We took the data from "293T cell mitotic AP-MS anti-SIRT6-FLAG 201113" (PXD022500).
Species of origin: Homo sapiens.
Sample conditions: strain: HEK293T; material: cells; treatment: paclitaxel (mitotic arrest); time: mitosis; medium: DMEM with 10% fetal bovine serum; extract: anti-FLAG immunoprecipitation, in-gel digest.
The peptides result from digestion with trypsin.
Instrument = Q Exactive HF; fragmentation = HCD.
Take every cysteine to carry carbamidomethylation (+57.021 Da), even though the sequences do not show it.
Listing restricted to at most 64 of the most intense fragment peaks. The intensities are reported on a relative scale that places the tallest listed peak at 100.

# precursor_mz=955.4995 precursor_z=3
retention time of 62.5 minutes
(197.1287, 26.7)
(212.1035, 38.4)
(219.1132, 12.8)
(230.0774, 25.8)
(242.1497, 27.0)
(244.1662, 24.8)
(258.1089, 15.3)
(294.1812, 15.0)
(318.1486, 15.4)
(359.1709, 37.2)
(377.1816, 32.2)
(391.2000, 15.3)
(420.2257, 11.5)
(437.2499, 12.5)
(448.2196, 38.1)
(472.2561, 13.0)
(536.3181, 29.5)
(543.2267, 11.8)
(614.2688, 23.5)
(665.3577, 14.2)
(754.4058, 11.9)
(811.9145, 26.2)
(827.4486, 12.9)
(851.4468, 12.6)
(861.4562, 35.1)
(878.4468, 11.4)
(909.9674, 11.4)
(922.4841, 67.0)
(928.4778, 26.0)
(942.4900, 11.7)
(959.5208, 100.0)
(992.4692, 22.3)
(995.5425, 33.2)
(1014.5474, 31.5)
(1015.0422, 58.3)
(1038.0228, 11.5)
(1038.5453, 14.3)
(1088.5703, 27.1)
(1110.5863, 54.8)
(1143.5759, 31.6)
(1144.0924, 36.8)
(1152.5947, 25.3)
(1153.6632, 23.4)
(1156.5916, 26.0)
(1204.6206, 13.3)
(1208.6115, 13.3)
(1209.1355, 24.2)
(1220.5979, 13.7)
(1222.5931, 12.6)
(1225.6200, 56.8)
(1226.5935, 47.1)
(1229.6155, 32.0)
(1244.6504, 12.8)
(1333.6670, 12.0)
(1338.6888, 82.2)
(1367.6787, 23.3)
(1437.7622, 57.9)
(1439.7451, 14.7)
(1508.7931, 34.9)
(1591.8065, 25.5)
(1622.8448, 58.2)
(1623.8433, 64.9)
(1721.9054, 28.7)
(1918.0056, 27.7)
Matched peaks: int. PV (197.1287), b3-H2O (212.1035), int. AF (219.1132), int. LQ (242.1497), int. QE (258.1089), b4-H2O (359.1709), b4 (377.1816), y3-NH3 (420.2257), y3 (437.2499), b5 (448.2196), y4 (536.3181), y5 (665.3577), y14²⁺ (811.9145), y15²⁺ (861.4562), y17²⁺ (959.5208), y8 (995.5425), y18-H2O²⁺ (1015.0422), y19²⁺ (1088.5703), y9 (1110.5863), b11 (1143.5759), y20-NH3²⁺ (1144.0924), y20²⁺ (1152.5947), y21²⁺ (1209.1355), y10 (1225.6200), y22²⁺ (1244.6504), y11 (1338.6888), y12 (1437.7622), y13 (1508.7931), y14 (1622.8448), y14 13C (1623.8433), y15 (1721.9054), y17 (1918.0056)
Proposed sequence: ASAFALQEQ(+0.98)PVVNAVIDDTTKEVVYR
Conf.: 0.80
Not ruled out: ASAFALQ(+0.98)EQPVVNAVIDDTTKEVVYR - 0.15
Too few site-determining ions to place the modification firmly.
Protein's organism: Homo sapiens